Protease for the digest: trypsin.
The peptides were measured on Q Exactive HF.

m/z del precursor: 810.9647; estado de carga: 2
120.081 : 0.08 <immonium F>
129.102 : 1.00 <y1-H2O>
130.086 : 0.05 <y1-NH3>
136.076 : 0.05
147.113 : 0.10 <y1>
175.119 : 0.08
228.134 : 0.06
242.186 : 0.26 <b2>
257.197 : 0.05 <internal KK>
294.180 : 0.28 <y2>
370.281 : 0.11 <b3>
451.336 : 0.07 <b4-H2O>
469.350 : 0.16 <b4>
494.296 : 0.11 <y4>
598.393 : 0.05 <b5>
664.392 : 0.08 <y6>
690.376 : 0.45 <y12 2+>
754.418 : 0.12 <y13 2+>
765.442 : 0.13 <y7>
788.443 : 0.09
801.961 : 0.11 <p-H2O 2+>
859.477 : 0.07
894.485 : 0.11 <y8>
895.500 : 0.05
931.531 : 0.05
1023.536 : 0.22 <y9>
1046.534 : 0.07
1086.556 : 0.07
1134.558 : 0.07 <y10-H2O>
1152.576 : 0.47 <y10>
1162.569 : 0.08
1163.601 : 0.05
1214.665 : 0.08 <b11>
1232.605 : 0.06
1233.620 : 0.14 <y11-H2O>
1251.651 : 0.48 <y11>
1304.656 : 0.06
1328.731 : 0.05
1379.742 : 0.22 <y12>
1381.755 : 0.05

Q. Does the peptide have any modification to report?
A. No modification to report.

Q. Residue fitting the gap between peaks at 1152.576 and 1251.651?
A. The separation is 99.075, consistent with valine (V) at residue mass 99.068.

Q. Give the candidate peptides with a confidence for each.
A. LKKVEEETGLSIFK
Probability correct: 0.99